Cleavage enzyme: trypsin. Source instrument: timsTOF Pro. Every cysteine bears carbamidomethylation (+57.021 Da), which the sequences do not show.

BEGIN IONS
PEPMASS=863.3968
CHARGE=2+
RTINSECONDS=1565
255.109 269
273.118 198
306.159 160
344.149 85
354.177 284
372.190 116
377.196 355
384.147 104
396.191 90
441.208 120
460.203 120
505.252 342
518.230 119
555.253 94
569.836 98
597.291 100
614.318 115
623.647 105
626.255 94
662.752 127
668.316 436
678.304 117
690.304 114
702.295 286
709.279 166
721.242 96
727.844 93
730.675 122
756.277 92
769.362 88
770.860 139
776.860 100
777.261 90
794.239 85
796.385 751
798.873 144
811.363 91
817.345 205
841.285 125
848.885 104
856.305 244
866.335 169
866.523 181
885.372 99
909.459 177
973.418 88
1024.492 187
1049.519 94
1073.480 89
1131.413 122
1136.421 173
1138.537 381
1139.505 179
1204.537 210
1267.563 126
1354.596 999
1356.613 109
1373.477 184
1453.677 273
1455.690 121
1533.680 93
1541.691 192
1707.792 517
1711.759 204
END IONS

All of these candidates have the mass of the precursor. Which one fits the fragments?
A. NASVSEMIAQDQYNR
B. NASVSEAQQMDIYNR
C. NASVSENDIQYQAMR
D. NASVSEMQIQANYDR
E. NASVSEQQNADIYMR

C.

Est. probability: 99%
Fragment annotation:
- 255.109: b3-H2O
- 273.118: b3
- 306.159: y2
- 354.177: b4-H2O
- 372.190: b4
- 377.196: y3
- 441.208: b5-H2O
- 505.252: y4
- 668.316: y5
- 702.295: b7
- 770.860: y13(2+)
- 796.385: y6
- 817.345: b8
- 909.459: y7
- 1024.492: y8
- 1138.537: y9
- 1267.563: y10
- 1354.596: y11
- 1453.677: y12
- 1533.680: b14-H2O